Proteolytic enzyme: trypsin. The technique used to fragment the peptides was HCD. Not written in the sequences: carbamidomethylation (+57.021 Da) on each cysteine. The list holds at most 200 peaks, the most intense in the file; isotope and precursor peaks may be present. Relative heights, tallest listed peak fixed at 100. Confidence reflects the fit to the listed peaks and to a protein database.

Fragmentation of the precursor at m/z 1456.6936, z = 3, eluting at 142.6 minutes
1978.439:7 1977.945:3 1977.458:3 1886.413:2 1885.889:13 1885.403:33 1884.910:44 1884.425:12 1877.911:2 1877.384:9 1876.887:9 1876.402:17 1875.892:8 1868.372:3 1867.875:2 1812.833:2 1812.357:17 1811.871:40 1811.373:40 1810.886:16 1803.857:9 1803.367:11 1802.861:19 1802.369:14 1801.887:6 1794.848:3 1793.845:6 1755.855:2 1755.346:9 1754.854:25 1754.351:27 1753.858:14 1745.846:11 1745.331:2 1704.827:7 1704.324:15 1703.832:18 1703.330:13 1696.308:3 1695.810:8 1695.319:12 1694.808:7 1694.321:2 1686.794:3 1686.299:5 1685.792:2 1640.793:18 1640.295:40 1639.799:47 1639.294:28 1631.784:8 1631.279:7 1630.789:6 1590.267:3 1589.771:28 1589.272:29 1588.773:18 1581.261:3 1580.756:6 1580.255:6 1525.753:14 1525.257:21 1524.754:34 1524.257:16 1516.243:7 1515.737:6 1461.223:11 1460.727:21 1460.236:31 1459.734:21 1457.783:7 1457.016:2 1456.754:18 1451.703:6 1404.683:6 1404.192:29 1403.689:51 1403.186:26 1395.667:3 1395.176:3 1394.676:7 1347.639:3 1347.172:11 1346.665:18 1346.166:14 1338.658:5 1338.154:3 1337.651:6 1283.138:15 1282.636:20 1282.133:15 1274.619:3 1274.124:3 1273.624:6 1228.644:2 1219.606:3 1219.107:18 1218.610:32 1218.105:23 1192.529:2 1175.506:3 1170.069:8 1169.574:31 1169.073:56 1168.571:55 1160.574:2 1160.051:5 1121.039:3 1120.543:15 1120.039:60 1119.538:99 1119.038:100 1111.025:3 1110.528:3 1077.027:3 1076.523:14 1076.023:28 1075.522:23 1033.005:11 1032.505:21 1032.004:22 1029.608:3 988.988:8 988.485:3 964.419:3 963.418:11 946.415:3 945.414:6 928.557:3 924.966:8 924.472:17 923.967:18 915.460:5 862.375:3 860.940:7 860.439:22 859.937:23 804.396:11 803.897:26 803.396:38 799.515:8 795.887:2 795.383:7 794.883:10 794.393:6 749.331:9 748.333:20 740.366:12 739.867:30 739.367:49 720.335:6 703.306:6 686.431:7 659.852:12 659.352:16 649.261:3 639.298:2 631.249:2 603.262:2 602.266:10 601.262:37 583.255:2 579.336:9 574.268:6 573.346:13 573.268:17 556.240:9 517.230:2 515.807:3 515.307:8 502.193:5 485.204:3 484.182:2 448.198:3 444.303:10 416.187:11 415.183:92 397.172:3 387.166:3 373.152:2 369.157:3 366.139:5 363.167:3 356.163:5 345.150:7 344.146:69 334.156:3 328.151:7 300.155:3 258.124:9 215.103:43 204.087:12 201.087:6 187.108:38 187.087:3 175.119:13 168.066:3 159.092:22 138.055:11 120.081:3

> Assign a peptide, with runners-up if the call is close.
  DVEAWFNTQTEELNQQVVSSSEQLQCCQTEIIELRR [almost certain, 99%]

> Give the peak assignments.
120.081 = imm F, 159.092 = imm W, 175.119 = y1, 187.108 = a2, 201.087 = int EA, 215.103 = b2, 258.124 = int AW, 300.155 = int VEA, 334.156 = int WF, 344.146 = b3, 345.150 = b3 M+1, 363.167 = int FNT, 369.157 = int EAW-H2O, 387.166 = int EAW, 397.172 = b4-H2O, 415.183 = b4, 416.187 = b4 M+1, 444.303 = y3, 448.198 = int WFN, 515.307 = y8++, 515.807 = y8++ M+1, 573.268 = a5, 573.346 = y4, 574.268 = a5 M+1, 579.336 = y9++, 583.255 = b5-H2O, 601.262 = b5, 602.266 = b5 M+1, 659.352 = y10++, 659.852 = y10++ M+1, 686.431 = y5, 720.335 = a6, 739.367 = y11++, 739.867 = y11++ M+1, 740.366 = y11++ M+2, 748.333 = b6, 749.331 = b6 M+1, 794.393 = y12-H2O++, 794.883 = y12-NH3++, 795.383 = y12-NH3++ M+1, 795.887 = y12-NH3++ M+2, 799.515 = y6, 803.396 = y12++, 803.897 = y12++ M+1, 804.396 = y12++ M+2, 859.937 = y13++, 860.439 = y13++ M+1, 860.940 = y13++ M+2, 862.375 = b7, 915.460 = y14-NH3++, 923.967 = y14++, 924.472 = y14++ M+1, 924.966 = y14++ M+2, 928.557 = y7, 945.414 = b8-H2O, 946.415 = b8-H2O M+1, 963.418 = b8, 964.419 = b8 M+1, 988.485 = y15++, 1029.608 = y8, 1032.004 = y16++, 1032.505 = y16++ M+1, 1033.005 = y16++ M+2, 1075.522 = y17++, 1076.023 = y17++ M+1, 1076.523 = y17++ M+2, 1077.027 = y17++ M+3, 1110.528 = y18-NH3++, 1111.025 = y18-NH3++ M+1, 1119.038 = y18++, 1119.538 = y18++ M+1, 1120.039 = y18++ M+2, 1120.543 = y18++ M+3, 1160.051 = y19-NH3++, 1168.571 = y19++, 1169.073 = y19++ M+1, 1169.574 = y19++ M+2, 1170.069 = y19++ M+3, 1175.506 = b10-NH3, 1192.529 = b10, 1218.105 = y20++, 1218.610 = y20++ M+1, 1219.107 = y20++ M+2, 1219.606 = y20++ M+3, 1273.624 = y21-NH3++, 1274.124 = y21-NH3++ M+1, 1274.619 = y21-NH3++ M+2, 1282.133 = y21++, 1282.636 = y21++ M+1, 1283.138 = y21++ M+2, 1337.651 = y22-NH3++, 1338.154 = y22-NH3++ M+1, 1338.658 = y22-NH3++ M+2, 1346.166 = y22++, 1346.665 = y22++ M+1, 1347.172 = y22++ M+2, 1394.676 = y23-NH3++, 1395.176 = y23-NH3++ M+1, 1395.667 = y23-NH3++ M+2, 1403.186 = y23++, 1403.689 = y23++ M+1, 1404.192 = y23++ M+2, 1404.683 = y23++ M+3, 1459.734 = y24++, 1460.236 = y24++ M+1, 1460.727 = y24++ M+2, 1461.223 = y24++ M+3, 1515.737 = y25-NH3++, 1516.243 = y25-NH3++ M+1, 1524.257 = y25++, 1524.754 = y25++ M+1, 1525.257 = y25++ M+2, 1525.753 = y25++ M+3, 1580.255 = y26-NH3++, 1580.756 = y26-NH3++ M+1, 1581.261 = y26-NH3++ M+2, 1588.773 = y26++, 1589.272 = y26++ M+1, 1589.771 = y26++ M+2, 1590.267 = y26++ M+3, 1630.789 = y27-NH3++, 1631.279 = y27-NH3++ M+1, 1631.784 = y27-NH3++ M+2, 1639.294 = y27++, 1639.799 = y27++ M+1, 1640.295 = y27++ M+2, 1640.793 = y27++ M+3, 1694.321 = y28-H2O++, 1694.808 = y28-NH3++, 1695.319 = y28-NH3++ M+1, 1695.810 = y28-NH3++ M+2, 1696.308 = y28-NH3++ M+3, 1703.330 = y28++, 1703.832 = y28++ M+1, 1704.324 = y28++ M+2, 1704.827 = y28++ M+3, 1745.331 = y29-NH3++, 1753.858 = y29++, 1754.351 = y29++ M+1, 1754.854 = y29++ M+2, 1755.346 = y29++ M+3, 1875.892 = y31-NH3++, 1876.402 = y31-NH3++ M+1, 1977.458 = y32++, 1977.945 = y32++ M+1, 1978.439 = y32++ M+2

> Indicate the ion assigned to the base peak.
m/z 1119.038 is due to y18++, that is, the last 18 residues (SSSEQLQCCQTEIIELRR), charge 2+.

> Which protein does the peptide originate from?
Keratin, type I cuticular Ha6 (KRT36, O76013), residues 279 to 314.